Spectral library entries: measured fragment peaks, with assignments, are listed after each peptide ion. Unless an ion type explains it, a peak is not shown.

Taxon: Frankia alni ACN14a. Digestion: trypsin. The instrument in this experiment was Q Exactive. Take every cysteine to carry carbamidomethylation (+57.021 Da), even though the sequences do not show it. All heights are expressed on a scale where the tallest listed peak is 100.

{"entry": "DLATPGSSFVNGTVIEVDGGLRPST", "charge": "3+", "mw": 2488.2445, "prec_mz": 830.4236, "m_z": [687.379, 802.405, 229.118, 300.155, 901.474, 1030.516, 201.123, 1143.601, 401.203, 304.150, 460.252, 185.092, 1045.033, 630.358, 243.134, 575.281, 173.092, 1514.786, 1242.671, 383.192, 573.337, 1400.744, 476.212, 384.237, 1012.504, 215.139, 1036.526, 957.463, 1229.581, 242.113, 448.219, 975.475, 1613.859], "intensity": [100, 99, 88, 75, 74, 73, 69, 65, 58, 56, 33, 22, 21, 20, 20, 19, 19, 19, 16, 13, 12, 12, 12, 11, 11, 10, 9, 8, 8, 8, 7, 7, 7], "label": ["y7+", "y8+", "b2+", "b3+", "y9+", "y10+", "a2+", "y11+", "b4+", "y3+", "y4+", "int(PS)", "y21++", "y6+", "int(IE)", "int(PGSSFV)", "int(AT)", "y15+", "y12+", "b4-H2O+", "y5+", "y14+", "int(PGSSF)", "int(GGLR)", "y10-H2O+", "int(IE-CO)", "y21-NH3++", "b10-H2O+", "b13-H2O+", "int(PGS)", "int(SFVN)", "b10+", "y16+"]}
Confidence in the match: almost certain